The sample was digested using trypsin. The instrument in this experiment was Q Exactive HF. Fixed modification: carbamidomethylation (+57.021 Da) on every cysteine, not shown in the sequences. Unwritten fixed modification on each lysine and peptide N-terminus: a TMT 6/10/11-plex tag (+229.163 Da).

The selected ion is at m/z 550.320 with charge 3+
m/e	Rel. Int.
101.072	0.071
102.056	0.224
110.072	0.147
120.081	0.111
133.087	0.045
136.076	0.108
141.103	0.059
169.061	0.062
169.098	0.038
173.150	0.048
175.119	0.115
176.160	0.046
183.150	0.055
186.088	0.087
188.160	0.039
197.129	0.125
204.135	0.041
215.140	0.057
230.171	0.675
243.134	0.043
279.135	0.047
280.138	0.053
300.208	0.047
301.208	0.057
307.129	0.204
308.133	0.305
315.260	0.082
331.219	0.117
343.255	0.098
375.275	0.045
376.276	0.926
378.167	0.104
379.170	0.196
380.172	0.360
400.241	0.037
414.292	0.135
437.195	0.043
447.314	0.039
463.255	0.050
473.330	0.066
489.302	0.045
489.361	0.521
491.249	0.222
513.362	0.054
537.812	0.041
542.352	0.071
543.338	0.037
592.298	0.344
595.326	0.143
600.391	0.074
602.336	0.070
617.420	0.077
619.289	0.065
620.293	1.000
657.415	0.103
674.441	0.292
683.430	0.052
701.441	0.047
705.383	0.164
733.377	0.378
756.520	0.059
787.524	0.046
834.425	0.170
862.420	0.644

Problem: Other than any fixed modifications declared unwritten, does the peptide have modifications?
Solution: Negative.

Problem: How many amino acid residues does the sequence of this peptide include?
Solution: The peptide is 10 residues long.

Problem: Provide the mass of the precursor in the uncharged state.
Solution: 1647.938 Da, where the mass equals 3 times (m/z − 1.00728).

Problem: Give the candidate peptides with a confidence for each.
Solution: TCEIEIGQLK [0.99]

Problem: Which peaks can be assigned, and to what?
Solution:
m/z 101.072: Q immonium
m/z 102.056: E immonium
m/z 186.088: GQ internal
m/z 215.140: EI-CO internal
m/z 230.171: intact tag
m/z 243.134: EI internal
m/z 331.219: b1+
m/z 376.276: y1+
m/z 463.255: a2+
m/z 489.361: y2+
m/z 491.249: b2+
m/z 592.298: a3+
m/z 600.391: y3-NH3+
m/z 617.420: y3+
m/z 620.293: b3+
m/z 657.415: y4-NH3+
m/z 674.441: y4+
m/z 705.383: a4+
m/z 733.377: b4+
m/z 787.524: y5+
m/z 834.425: a5+
m/z 862.420: b5+

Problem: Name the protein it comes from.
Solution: Titin (Ttn, A2ASS6), residues 29306 to 29315.